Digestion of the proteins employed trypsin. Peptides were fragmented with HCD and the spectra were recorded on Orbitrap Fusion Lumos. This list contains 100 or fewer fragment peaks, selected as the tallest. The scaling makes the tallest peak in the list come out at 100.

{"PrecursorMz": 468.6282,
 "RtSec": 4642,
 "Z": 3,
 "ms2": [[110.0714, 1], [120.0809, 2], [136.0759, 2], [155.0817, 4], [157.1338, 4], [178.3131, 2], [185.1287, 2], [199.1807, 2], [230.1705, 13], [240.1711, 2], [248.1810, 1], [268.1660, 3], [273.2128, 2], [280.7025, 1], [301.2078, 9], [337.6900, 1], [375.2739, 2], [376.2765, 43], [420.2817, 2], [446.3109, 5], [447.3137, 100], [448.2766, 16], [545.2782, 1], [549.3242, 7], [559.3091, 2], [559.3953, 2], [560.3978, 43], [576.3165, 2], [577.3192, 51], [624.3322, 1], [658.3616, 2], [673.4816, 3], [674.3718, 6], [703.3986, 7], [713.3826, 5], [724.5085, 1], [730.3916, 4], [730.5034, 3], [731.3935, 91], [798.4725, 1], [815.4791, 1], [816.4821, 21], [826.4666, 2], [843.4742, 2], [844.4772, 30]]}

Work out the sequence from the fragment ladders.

The precursor, m/z 468.6282 with charge state 3+, has neutral mass 1402.863 Da.

y series, C-terminal residue first, counted from water plus a proton (19.018):
y1 376.2765: +357.2587 = K(+229.16)
y2 447.3137: +71.0372 = A
y3 560.3978: +113.0841 = L/I
y4 673.4816: +113.0838 = L/I
y5 730.5034: +57.0218 = G
Interval from the last y ion to the full peptide (MH+): 673.37 = a gap, left open

The b series is read from the N-terminus and starts from a proton (1.007):
b1 301.2078: +300.2005 = A with the terminal +229.16
b2 448.2766: +147.0688 = F
b3 577.3192: +129.0426 = E
b4 674.3718: +97.0526 = P
b5 731.3935: +57.0217 = G
b6 844.4772: +113.0837 = L/I
From the final b ion to the whole peptide (MH+ minus water): 541.38 = a gap, left open

Sequence matched: (tmt)-AFEPGLLAK(tmt) (theoretical mass 1402.859 Da). Caveat: nothing in these steps tells L from I.

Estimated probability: 99%
Annotated peaks:
m/z 376.2765: y1 +K(tmt)
m/z 447.3137: y2 +A
m/z 560.3978: y3 +L
m/z 280.7025: y3 2+
m/z 673.4816: y4 +L
m/z 730.5034: y5 +G
m/z 301.2078: b1 +(tmt)-A
m/z 448.2766: b2 +F
m/z 577.3192: b3 +E
m/z 674.3718: b4 +P
m/z 731.3935: b5 +G
m/z 844.4772: b6 +L
m/z 559.3091: b3-H2O
m/z 713.3826: b5-H2O
m/z 826.4666: b6-H2O
m/z 273.2128: a1
m/z 420.2817: a2
m/z 549.3242: a3
m/z 703.3986: a5
m/z 816.4821: a6
m/z 155.0817: int(PG)
m/z 157.1338: int(LA-CO)
m/z 185.1287: int(LA)
m/z 268.1660: int(PGL)
m/z 120.0809: immonium F
m/z 230.1705: cleaved tag